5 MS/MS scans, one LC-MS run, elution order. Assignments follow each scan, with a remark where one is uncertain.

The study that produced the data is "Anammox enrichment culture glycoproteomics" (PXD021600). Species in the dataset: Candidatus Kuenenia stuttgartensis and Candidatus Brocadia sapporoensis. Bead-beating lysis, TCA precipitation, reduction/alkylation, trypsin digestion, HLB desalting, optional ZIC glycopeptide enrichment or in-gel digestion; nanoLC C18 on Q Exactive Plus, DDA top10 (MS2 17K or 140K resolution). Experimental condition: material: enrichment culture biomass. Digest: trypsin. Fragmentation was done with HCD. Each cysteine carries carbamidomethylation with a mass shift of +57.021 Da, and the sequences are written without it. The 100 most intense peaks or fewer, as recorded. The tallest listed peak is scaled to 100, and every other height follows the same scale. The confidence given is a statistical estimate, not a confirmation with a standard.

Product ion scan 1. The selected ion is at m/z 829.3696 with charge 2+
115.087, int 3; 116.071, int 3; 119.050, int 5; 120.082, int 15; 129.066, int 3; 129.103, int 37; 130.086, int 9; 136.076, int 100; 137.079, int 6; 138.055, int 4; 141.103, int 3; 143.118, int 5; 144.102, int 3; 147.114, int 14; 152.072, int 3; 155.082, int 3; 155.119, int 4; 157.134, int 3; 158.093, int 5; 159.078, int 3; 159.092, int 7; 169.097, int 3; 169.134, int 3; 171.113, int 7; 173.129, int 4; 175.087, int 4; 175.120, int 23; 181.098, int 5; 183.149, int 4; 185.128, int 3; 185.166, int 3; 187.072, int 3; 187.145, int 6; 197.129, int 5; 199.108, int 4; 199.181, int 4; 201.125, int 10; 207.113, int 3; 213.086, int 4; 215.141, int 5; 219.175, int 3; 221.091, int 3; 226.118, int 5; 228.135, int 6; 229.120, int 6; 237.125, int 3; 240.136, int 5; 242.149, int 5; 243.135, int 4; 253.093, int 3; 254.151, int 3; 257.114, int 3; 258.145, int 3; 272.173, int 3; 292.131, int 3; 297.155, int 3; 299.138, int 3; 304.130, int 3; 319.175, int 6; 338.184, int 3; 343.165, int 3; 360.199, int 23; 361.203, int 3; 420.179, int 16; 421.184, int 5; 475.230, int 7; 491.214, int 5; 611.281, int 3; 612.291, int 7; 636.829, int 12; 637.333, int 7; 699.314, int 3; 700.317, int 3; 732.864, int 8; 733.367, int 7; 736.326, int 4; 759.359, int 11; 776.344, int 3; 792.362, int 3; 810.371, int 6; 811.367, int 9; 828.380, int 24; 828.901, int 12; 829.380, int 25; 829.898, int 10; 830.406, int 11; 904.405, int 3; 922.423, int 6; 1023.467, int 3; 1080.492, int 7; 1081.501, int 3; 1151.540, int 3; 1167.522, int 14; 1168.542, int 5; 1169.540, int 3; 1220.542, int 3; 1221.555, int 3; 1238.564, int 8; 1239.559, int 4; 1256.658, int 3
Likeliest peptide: (fo)-DIYASGTYFHDGGAR (prob. 85%); else anything else (prob. 15%)
Peak identities: 175.120 (y1); 360.199 (y4); 475.230 (y5); 612.291 (y6); 759.359 (y7); 922.423 (y8); 1023.467 (y9); 1080.492 (y10); 1167.522 (y11); 1238.564 (y12); 257.114 (b2); 420.179 (b3); 491.214 (b4); 736.326 (b7); 158.093 (y1-NH3); 904.405 (y8-H2O); 1220.542 (y12-H2O); 229.120 (a2); 129.066 (GA internal); 159.078 (AS internal); 253.093 (HD internal); 120.082 (immonium F); 136.076 (immonium Y); 137.079 (immonium Y iso1); 361.203 (y4 iso1); 421.184 (b3 iso1); 1081.501 (y10 iso1); 1221.555 (y12-H2O iso1); 1239.559 (y12 iso1)

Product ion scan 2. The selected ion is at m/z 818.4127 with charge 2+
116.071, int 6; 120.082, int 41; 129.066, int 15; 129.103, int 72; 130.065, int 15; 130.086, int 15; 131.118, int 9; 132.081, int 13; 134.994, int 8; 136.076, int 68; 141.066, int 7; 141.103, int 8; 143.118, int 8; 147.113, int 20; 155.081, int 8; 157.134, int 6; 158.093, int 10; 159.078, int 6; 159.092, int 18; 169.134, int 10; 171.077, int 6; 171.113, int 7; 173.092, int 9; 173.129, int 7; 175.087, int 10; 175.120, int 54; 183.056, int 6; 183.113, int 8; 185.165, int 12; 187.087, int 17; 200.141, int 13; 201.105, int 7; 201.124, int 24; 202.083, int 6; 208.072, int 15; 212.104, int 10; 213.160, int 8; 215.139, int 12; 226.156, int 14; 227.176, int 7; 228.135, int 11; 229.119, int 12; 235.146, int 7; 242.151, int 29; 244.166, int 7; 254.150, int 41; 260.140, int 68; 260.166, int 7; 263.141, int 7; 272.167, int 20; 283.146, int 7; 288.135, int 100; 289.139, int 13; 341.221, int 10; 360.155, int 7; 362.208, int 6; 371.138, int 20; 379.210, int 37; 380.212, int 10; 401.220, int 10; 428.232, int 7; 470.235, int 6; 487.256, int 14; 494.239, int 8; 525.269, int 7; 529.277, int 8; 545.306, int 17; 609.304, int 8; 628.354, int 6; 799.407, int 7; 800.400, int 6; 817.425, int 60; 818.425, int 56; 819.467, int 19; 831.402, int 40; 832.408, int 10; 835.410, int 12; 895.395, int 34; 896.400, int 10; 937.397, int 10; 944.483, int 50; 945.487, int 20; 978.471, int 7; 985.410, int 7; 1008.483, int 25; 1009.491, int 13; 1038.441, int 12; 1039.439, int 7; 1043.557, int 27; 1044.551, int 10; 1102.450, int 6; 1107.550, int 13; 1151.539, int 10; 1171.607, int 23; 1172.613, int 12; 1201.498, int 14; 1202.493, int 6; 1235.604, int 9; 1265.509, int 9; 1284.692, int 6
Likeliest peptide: no confident match

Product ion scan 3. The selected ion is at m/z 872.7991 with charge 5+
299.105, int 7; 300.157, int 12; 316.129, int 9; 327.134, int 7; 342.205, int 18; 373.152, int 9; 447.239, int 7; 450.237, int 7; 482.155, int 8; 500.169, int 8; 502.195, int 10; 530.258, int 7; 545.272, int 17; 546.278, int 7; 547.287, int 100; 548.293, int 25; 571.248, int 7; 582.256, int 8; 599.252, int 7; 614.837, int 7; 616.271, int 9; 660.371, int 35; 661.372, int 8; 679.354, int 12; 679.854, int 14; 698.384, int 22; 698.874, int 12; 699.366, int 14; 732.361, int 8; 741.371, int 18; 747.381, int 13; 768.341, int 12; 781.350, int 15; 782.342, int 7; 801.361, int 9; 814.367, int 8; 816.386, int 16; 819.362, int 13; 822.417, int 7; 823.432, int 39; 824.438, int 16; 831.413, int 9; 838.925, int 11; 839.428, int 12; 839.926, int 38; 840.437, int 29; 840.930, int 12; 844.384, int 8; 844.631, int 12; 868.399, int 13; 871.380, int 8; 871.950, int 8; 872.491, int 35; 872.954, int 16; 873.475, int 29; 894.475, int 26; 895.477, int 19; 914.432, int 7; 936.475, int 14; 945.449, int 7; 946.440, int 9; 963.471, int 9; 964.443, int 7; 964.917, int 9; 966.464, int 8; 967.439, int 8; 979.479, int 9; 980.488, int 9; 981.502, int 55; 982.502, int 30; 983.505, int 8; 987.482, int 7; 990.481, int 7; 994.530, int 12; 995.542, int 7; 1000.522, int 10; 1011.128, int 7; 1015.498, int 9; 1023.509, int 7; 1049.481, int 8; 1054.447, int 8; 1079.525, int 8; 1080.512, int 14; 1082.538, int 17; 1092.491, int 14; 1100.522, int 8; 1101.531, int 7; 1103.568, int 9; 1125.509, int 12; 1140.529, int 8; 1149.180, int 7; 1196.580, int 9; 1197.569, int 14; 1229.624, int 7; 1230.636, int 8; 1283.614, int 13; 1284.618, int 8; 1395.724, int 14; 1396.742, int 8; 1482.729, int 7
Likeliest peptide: ADWEADLLATGGIEECPARYPNMHDDFSTNPHSVNYHK isolated at M+2 (prob. 85%); else anything else (prob. 15%)
Peak identities: 447.239 (y3); 747.381 (y6); 981.502 (y8); 1196.580 (y10); 1283.614 (y11); 964.917 (y16^2+); 768.341 (y19^3+); 373.152 (b3); 502.195 (b4); 914.432 (b8); 963.471 (y8-H2O); 967.439 (b9-H2O); 1125.509 (b11-H2O); 982.502 (y8 iso1); 983.505 (y8 iso2); 1284.618 (y11 iso1)

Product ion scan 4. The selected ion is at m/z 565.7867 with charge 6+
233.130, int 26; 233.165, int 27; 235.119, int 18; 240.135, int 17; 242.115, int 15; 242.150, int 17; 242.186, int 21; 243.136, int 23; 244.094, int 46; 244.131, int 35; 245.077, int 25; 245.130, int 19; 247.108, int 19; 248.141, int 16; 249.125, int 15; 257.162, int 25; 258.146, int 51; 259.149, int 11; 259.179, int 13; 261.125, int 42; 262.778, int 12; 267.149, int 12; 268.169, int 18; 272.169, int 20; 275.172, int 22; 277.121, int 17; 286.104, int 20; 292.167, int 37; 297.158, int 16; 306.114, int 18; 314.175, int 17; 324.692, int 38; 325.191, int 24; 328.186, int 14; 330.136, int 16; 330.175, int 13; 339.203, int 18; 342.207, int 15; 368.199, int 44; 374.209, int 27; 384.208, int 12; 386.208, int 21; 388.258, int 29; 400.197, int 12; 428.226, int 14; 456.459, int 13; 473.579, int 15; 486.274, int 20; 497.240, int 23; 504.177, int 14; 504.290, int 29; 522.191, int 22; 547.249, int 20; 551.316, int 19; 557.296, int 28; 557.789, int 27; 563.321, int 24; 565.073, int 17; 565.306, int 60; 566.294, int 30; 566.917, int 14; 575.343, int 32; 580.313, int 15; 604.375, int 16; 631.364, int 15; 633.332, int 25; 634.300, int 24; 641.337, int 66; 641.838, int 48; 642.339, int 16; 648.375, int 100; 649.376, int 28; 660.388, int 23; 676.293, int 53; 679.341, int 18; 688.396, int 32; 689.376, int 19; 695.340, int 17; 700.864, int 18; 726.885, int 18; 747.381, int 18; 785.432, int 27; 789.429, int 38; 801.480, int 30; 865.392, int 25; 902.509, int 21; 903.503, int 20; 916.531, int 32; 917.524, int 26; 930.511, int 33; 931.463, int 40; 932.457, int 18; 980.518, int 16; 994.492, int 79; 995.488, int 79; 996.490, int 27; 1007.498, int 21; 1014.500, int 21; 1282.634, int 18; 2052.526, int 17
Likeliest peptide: AM(ox)STDEFFDKLEAEVLKHPAVNDHPYLQK isolated at M+1 (prob. 90%)
Peak identities: 275.172 (y2); 388.258 (y3); 551.316 (y4); 648.375 (y5); 324.692 (y5^2+); 785.432 (y6); 1014.500 (y8); 557.296 (y9^2+); 641.337 (y11^2+); 473.579 (y12^3+); 306.114 (b3); 522.191 (b5); 865.392 (b15^2+); 257.162 (y2-H2O); 258.146 (y2-NH3); 700.864 (y12-H2O^2+); 242.115 (b3-CH4SO); 504.177 (b5-H2O); 268.169 (PAV internal); 314.175 (LEA internal); 374.209 (PYL internal); 497.240 (PAVND internal); 634.300 (PAVNDH internal); 259.149 (y2-NH3 iso1); 325.191 (y5^2+ iso1); 641.838 (y11^2+ iso1); 642.339 (y11^2+ iso2); 649.376 (y5 iso1)

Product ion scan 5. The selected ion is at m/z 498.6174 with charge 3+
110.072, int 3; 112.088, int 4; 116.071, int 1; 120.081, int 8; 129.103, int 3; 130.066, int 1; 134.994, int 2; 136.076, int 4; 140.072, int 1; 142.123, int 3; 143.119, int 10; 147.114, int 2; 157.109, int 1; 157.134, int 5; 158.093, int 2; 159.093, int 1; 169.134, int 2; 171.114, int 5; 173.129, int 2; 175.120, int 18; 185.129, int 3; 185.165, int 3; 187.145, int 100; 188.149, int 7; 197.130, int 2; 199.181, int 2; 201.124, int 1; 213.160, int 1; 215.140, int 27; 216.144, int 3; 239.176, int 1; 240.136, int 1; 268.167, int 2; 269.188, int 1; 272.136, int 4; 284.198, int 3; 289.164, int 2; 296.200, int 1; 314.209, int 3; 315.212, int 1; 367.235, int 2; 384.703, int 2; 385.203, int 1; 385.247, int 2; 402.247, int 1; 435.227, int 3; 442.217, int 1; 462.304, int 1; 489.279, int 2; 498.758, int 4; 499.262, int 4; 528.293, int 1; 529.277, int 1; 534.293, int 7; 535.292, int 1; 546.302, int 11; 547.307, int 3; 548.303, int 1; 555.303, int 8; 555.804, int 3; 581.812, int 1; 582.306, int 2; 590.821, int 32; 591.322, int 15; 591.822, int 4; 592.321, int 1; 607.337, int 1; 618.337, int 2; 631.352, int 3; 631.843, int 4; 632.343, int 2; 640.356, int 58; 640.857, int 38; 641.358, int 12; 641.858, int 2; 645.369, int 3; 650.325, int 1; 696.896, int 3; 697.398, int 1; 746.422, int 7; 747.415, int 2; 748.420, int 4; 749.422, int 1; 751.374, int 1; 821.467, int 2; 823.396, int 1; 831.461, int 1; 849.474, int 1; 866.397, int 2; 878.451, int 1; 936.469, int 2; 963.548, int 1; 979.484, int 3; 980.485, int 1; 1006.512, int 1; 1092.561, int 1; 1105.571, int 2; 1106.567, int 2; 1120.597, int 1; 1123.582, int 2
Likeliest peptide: TLVAILDTVGSINR, carrying a sodium ion in place of a proton (+21.982 Da) at an undetermined site (prob. 90%)
Peak identities: 175.120 (y1); 289.164 (y2); 402.247 (y3); 489.279 (y4); 546.302 (y5); 645.369 (y6); 746.422 (y7); 442.217 (y8^2+); 555.303 (y10^2+); 590.821 (y11^2+); 640.356 (y12^2+); 696.896 (y13^2+); 215.140 (b2); 314.209 (b3); 385.247 (b4); 748.420 (b7); 849.474 (b8); 157.109 (y1-H2O); 158.093 (y1-NH3); 272.136 (y2-NH3); 528.293 (y5-H2O); 529.277 (y5-NH3); 866.397 (y8-NH3); 979.484 (y9-NH3); 1092.561 (y10-NH3); 581.812 (y11-H2O^2+); 582.306 (y11-NH3^2+); 631.352 (y12-H2O^2+); 631.843 (y12-NH3^2+); 197.130 (b2-H2O); 296.200 (b3-H2O); 367.235 (b4-H2O); 831.461 (b8-H2O); 187.145 (a2); 143.119 (VA-CO internal); 157.134 (AI-CO internal); 171.114 (VA internal); 173.129 (TV-CO internal); 185.129 (AI internal); 185.165 (LV-CO internal); 201.124 (TV internal); 213.160 (LV internal); 284.198 (LVA internal); 112.088 (immonium R-NH3); 188.149 (a2 iso1); 216.144 (b2 iso1); 315.212 (b3 iso1); 547.307 (y5 iso1); 555.804 (y10^2+ iso1); 591.322 (y11^2+ iso1); 591.822 (y11^2+ iso2); 592.321 (y11^2+ iso3); 632.343 (y12-NH3^2+ iso1); 640.857 (y12^2+ iso1); 641.358 (y12^2+ iso2); 641.858 (y12^2+ iso3); 697.398 (y13^2+ iso1); 749.422 (b7 iso1); 980.485 (y9-NH3 iso1)